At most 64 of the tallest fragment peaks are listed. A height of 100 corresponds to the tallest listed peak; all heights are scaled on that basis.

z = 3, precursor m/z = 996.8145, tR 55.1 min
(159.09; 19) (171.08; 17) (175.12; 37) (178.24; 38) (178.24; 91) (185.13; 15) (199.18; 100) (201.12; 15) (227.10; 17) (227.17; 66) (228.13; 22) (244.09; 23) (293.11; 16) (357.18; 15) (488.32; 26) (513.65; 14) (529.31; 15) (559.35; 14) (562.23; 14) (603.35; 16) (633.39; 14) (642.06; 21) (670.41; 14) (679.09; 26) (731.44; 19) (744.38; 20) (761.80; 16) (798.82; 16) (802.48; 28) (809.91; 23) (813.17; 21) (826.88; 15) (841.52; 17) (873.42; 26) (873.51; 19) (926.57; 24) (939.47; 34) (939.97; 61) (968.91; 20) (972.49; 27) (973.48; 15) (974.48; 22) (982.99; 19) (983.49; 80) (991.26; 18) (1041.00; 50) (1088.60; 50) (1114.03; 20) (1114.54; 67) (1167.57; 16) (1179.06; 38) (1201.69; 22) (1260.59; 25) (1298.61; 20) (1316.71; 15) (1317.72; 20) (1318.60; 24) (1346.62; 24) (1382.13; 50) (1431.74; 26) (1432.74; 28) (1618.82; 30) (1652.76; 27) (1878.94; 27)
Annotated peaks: 175.12 [y(1)], 488.32 [y(4)], 603.35 [y(5)], 731.44 [y(6)], 802.48 [y(7)], 873.51 [y(8)], 1088.60 [y(10)], 1201.69 [y(11)], 1316.71 [y(12)], 1431.74 [y(13)], 939.47 [y(16)^2], 982.99 [y(17)^2], 1114.03 [y(19)^2], 227.17 [b(2)], 974.48 [y(17)-NH3^2], 199.18 [a(2)], 244.09 [internal AGD], 357.18 [internal LAGD], 562.23 [internal PYWD], 159.09 [imm W], 939.97 [y(16)^2 M+1], 1317.72 [y(12) M+1], 1432.74 [y(13) M+1]
Leading candidate: ILAGDYEFDSPYWDDISQAAKDLVTR
Conf.: very high, 99%
Modifications: none; Elemental formula: C135H198N32O45; Error: +0.9 ppm; Backbone bonds with an ion: 14 of 25; Protein: CaM kinase-like vesicle-associated protein (CAMKV, Q8NCB2); Location: 240-265; Protein's organism: Homo sapiens; Order not fixed by the main ion series: A3-E7, F8-D9, P11-W13, S17-Q18, L23-T25

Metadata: Species sampled: Homo sapiens. Experimental condition: material: post mortem brain cortex. Proteins were proteolysed with trypsin. How were the spectra acquired? On Orbitrap Fusion Lumos, using HCD.